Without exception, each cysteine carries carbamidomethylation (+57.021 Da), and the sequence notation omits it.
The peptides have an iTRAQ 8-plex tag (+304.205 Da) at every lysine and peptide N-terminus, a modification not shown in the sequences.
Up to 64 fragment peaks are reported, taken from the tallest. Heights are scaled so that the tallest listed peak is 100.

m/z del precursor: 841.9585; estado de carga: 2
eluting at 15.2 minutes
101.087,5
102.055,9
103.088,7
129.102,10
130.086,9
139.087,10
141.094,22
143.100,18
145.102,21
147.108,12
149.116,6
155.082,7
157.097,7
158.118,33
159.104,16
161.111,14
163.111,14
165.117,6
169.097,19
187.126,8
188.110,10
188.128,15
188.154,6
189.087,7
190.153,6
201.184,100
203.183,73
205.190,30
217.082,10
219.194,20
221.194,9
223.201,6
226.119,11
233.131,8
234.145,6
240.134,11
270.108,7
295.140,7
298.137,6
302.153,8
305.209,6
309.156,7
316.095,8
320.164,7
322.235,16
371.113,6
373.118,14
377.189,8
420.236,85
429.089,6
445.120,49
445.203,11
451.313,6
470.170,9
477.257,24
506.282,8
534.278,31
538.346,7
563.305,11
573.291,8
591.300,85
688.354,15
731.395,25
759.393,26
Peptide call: DGGGPAASEVSK, 99%
PTMs: only the fixed ones; Chemical formula: C57[13C]14H119N19[15N]2O25; Calculated monoisotopic mass: 1681.9096 Da; Mass error: -4.3 ppm; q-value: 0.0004; Source protein: La-related protein 7 (Larp7, Q5XI01); Order not shown by the fragments: A7-V10
Peak annotations: 420.236 is b1, 591.300 is b4, 534.278 is b3, 759.393 is b6, 731.395 is a6, 477.257 is b2, 688.354 is b5, 226.119 is int(GPA), 563.305 is a4, 240.134 is int(PAA), 102.055 is imm(E), 573.291 is b4-18, 506.282 is a3, 538.346 is y2, 451.313 is y1, 305.209 is whole tag

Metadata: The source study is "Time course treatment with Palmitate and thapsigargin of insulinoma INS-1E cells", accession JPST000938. The sample was obtained from Rattus rattus. Rat INS-1E insulinoma cells were treated with palmitate or thapsigargin over a time course (0, 4, 16, 24 h) in biological duplicate, each set labelled with iTRAQ 8-plex. The study maps the beta-cell proteome response to lipotoxicity and ER stress. Sample conditions: material: INS-1E insulinoma cells; strain: INS-1E. Enzyme: trypsin. For these measurements the instrument was LTQ Orbitrap Velos and fragmentation was done by HCD.